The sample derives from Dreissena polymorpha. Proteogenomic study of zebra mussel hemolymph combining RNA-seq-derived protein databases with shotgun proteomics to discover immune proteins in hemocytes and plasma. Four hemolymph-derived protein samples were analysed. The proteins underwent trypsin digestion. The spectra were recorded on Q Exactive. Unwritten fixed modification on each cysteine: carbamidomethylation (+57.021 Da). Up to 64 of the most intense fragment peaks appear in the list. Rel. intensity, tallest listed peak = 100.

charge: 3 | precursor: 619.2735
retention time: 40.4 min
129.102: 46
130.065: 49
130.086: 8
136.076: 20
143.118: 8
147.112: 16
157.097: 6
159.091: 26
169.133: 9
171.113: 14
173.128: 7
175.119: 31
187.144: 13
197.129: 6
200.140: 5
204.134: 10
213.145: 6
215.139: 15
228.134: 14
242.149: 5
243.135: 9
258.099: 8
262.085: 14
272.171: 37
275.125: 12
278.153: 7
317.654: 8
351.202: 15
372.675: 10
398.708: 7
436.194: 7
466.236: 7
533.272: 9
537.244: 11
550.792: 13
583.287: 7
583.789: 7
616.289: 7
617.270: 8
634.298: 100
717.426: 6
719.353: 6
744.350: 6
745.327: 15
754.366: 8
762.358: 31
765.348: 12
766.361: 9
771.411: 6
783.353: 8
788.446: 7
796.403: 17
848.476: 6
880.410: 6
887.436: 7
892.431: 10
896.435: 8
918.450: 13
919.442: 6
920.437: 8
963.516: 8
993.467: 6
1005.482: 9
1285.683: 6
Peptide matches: {"TCTSTGGWSGVQPTCTR": 0.99}
PTMs: only the fixed ones
Formula: C74H118N24O28S2
Calculated monoisotopic mass: 1854.7989 Da
Intensity explained: 35%
Bonds covered: 8 of 16
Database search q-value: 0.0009
From protein: Sushi domain-containing protein (DPMN_100300, A0A9D4LH93)
Protein positions: 577-593
Species: Dreissena polymorpha
Precursor neutral mass: 1854.799 Da
Order not fixed by the main ion series: T1-C2, T3-W8, G10-V11, C15-T16
Peak annotations: immonium W (159.091); y(1) (175.119); b(2) (262.085); y(5)++ (317.654); y(6)-H2O++ (372.675); y(3) (436.194); y(4) (537.244); y(5)-H2O (616.289); y(5)-NH3 (617.270); y(5) (634.298); y(6)-H2O (744.350); y(6)-NH3 (745.327); y(6) (762.358); y(8) (918.450); y(9) (1005.482)